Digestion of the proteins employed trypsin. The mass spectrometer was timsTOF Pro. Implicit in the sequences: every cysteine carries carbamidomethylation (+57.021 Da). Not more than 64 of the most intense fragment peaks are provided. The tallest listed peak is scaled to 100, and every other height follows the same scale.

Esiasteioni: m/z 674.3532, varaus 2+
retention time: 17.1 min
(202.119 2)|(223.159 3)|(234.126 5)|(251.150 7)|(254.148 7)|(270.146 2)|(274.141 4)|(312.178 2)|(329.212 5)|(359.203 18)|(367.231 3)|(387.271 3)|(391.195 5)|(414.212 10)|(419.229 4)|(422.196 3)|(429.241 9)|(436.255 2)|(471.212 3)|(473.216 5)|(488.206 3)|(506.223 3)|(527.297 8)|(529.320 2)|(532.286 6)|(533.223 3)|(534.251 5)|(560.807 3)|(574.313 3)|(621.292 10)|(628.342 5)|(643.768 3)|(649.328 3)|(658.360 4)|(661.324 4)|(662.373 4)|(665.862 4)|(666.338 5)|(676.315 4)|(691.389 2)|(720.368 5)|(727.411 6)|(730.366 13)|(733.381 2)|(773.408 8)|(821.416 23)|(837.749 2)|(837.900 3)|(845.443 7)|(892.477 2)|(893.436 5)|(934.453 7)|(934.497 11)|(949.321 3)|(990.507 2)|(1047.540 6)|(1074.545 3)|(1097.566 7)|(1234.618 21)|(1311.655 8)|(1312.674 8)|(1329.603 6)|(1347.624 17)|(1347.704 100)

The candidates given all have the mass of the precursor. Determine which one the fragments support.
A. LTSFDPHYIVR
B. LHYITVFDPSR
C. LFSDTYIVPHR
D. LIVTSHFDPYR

Best fit: B
Tally of matched b and y ions: 4 for A, 12 for B, 2 for C and 1 for D.

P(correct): 99%
Marked peaks: a2 = 223.16 | b2 = 251.15 | y3 = 359.20 | b3 = 414.21 | b4 = 527.30 | y5 = 621.29 | b5 = 628.34 | y6 = 720.37 | b6 = 727.41 | y7 = 821.42 | y8 = 934.50 | y9 = 1097.57 | y10 = 1234.62 | parent = 1347.70